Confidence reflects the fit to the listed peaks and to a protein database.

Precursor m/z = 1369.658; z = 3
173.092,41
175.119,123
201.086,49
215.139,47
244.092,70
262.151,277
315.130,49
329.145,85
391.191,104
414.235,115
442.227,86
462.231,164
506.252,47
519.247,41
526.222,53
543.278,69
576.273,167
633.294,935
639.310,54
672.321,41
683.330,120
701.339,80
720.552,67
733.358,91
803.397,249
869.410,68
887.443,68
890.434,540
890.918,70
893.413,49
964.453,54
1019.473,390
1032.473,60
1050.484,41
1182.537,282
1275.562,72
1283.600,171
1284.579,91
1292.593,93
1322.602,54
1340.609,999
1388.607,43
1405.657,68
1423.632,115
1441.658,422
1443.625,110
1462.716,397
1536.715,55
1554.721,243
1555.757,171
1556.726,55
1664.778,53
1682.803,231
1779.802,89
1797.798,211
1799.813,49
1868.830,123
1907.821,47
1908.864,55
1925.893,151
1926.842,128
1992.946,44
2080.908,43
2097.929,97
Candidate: LM[Oxidation]QEDEAIPTGGAP[Oxidation]GSP[Oxidation]GGLEEIFGSLDSLREEIEQMR
Posterior probability: 0.30
Other contenders: -
Peaks accounted for: 175.12 is y1, 1405.66 is y11, 803.40 is y13²⁺, 1926.84 is b20, 1388.61 is y11-NH3, 1664.78 is y32-NH3²⁺, 1908.86 is b20-H2O

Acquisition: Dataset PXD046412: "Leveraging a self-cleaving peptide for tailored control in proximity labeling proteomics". Species: Homo sapiens. The sample: material: cells; extract: streptavidin pull-down of biotinylated proteins. Enzyme: trypsin. Recorded on Q Exactive HF. Fragment peaks have been charge-reduced to 1+ wherever their charge could be determined.